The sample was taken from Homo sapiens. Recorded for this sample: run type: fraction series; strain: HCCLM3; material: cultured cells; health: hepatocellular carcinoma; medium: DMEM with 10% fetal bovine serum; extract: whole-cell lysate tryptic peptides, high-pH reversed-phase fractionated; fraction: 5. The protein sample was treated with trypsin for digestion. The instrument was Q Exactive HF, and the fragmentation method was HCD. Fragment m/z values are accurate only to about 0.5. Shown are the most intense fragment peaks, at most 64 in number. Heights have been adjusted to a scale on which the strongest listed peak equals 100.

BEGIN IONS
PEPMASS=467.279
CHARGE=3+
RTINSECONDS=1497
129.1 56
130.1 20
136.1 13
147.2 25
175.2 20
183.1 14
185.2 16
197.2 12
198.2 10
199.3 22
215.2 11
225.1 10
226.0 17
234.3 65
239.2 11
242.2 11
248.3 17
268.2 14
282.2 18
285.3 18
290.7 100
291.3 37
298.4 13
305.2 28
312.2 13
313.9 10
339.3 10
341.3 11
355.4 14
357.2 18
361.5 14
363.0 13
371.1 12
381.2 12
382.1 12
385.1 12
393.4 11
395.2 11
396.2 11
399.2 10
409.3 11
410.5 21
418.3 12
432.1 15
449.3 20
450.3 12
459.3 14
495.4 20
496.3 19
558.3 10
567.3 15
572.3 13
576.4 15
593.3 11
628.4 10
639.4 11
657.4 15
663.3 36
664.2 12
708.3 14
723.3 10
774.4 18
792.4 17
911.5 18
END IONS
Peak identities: 147.2: y1 +K | 305.2: y3 +GT | 418.3: y4 +L | 576.4: y6 +GT | 663.3: y7 +S | 792.4: y8 +E | 285.3: b2 +RK | 495.4: b4 +PL | 268.2: b2-NH3 | 129.1: a1 or y1-H2O | 248.3: y2 or b4^2 | 558.3: y11^2 or y6-H2O | 664.2: y7 13C
Rank 1: RKPLLESGTLGTK
Est. probability: 99%
Modified residues: none
Monoisotopic mass: 1398.8195 Da
Matched intensity: 25%
Cleavages seen: 8 of 12
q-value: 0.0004
Peptide ends: one end was not made by the enzyme